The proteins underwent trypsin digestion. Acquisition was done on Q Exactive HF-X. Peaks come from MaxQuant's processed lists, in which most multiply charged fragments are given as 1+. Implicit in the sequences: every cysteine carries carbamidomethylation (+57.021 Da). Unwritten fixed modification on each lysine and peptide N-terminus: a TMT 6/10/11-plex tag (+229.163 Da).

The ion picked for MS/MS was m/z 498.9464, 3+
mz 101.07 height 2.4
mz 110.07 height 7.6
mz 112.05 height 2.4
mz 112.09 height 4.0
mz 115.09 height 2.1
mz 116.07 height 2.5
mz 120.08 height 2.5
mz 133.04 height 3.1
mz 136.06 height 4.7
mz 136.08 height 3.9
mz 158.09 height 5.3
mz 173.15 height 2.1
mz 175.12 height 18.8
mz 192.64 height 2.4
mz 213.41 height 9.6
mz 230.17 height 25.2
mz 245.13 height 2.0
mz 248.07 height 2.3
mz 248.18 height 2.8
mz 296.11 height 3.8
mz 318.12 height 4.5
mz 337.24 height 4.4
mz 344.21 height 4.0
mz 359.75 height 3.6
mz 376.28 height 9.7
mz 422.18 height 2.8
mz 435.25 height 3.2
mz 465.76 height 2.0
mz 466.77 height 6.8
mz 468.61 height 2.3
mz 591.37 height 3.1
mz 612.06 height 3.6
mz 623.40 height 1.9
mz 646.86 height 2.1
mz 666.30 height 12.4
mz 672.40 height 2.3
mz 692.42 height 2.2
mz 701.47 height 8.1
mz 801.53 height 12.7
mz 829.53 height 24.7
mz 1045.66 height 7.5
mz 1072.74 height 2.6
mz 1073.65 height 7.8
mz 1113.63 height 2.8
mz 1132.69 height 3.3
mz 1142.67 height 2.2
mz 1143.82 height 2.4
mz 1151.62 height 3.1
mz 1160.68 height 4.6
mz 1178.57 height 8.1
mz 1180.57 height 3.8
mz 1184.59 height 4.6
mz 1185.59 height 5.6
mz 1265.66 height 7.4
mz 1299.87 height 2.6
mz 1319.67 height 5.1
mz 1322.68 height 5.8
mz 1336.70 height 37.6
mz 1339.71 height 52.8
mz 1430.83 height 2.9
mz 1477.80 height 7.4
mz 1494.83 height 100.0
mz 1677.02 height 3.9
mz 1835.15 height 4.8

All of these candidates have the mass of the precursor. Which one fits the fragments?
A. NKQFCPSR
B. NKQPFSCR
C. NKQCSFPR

Answer B: NKQPFSCR.

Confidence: very strong, 99%
Ions assigned: 175.12 (y1 +R) | 422.18 (y3 +SC) | 666.30 (y5 +PF) | 1151.62 (y7 +KQ) | 344.21 (b1 +N) | 701.47 (b2 +K) | 829.53 (b3 +Q) | 1073.65 (b5 +PF) | 1160.68 (b6 +S) | 158.09 (y1-NH3) | 318.12 (y2-NH3) | 1142.67 (b6-H2O) | 801.53 (a3) | 1045.66 (a5) | 1132.69 (a6) | 1494.83 (precursor) | 101.07 (imm. Q) | 112.09 (imm. R-NH3) | 120.08 (imm. F) | 133.04 (imm. C(cam)) | 230.17 (intact tag)